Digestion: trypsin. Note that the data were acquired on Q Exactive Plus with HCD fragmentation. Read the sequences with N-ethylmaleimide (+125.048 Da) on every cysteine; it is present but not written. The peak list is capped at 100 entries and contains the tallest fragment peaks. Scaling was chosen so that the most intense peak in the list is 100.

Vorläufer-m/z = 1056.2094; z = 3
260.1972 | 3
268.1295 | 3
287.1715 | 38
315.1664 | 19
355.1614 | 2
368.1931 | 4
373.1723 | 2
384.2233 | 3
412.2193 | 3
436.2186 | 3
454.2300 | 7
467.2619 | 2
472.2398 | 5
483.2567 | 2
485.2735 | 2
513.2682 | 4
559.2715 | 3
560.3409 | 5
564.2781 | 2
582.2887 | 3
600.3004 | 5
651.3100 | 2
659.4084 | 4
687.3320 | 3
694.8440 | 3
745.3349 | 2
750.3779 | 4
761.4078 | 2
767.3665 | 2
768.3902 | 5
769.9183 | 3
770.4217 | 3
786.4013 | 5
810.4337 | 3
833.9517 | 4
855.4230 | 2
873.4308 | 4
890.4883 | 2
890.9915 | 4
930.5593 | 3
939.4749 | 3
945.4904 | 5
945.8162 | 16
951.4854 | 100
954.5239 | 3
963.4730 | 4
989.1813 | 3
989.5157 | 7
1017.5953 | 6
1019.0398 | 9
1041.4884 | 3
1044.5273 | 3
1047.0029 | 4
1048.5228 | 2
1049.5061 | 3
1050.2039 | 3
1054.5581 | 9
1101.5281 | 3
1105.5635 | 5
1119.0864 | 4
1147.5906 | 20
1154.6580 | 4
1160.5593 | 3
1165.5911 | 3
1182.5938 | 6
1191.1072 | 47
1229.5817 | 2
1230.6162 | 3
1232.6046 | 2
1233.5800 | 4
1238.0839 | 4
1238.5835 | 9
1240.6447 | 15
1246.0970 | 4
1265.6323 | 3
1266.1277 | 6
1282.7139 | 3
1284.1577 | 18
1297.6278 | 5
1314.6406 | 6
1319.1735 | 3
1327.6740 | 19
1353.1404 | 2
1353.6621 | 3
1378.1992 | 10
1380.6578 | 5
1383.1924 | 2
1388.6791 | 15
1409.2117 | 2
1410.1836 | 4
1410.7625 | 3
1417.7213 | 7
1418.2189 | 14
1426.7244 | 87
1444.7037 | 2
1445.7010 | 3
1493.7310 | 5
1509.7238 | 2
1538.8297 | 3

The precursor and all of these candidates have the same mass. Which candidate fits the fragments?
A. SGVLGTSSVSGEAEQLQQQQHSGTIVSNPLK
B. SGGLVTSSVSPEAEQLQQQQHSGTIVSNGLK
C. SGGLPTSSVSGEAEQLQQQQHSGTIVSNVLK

Option C: SGGLPTSSVSGEAEQLQQQQHSGTIVSNVLK. Matches among the b and y ions: 1 for A, 5 for B and 30 for C.

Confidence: near certain
Fragment assignments:
m/z 260.1972: y2
m/z 560.3409: y5
m/z 659.4084: y6
m/z 930.5593: y9
m/z 1017.5953: y10
m/z 1154.6580: y11
m/z 1282.7139: y12
m/z 1410.7625: y13
m/z 1538.8297: y14
m/z 769.9183: y14^2
m/z 833.9517: y15^2
m/z 890.4883: y16^2
m/z 954.5239: y17^2
m/z 1019.0398: y18^2
m/z 1054.5581: y19^2
m/z 1119.0864: y20^2
m/z 1147.5906: y21^2
m/z 1191.1072: y22^2
m/z 1240.6447: y23^2
m/z 1284.1577: y24^2
m/z 1327.6740: y25^2
m/z 1378.1992: y26^2
m/z 1426.7244: y27^2
m/z 989.1813: y28^3
m/z 315.1664: b4
m/z 412.2193: b5
m/z 513.2682: b6
m/z 600.3004: b7
m/z 687.3320: b8
m/z 786.4013: b9
m/z 873.4308: b10
m/z 761.4078: y14-NH3^2
m/z 1182.5938: y22-NH3^2
m/z 1417.7213: y27-H2O^2
m/z 1418.2189: y27-NH3^2
m/z 582.2887: b7-H2O
m/z 768.3902: b9-H2O
m/z 855.4230: b10-H2O
m/z 1041.4884: b12-H2O
m/z 1246.0970: b25-NH3^2
m/z 1445.7010: b29-NH3^2
m/z 287.1715: a4
m/z 384.2233: a5
m/z 485.2735: a6
m/z 1050.2039: parent-H2O^3
m/z 373.1723: PTSS internal
m/z 472.2398: PTSSV internal
m/z 559.2715: PTSSVS internal
m/z 770.4217: y14^2 13C
m/z 890.9915: y16^2 13C
m/z 989.5157: y28^3 13C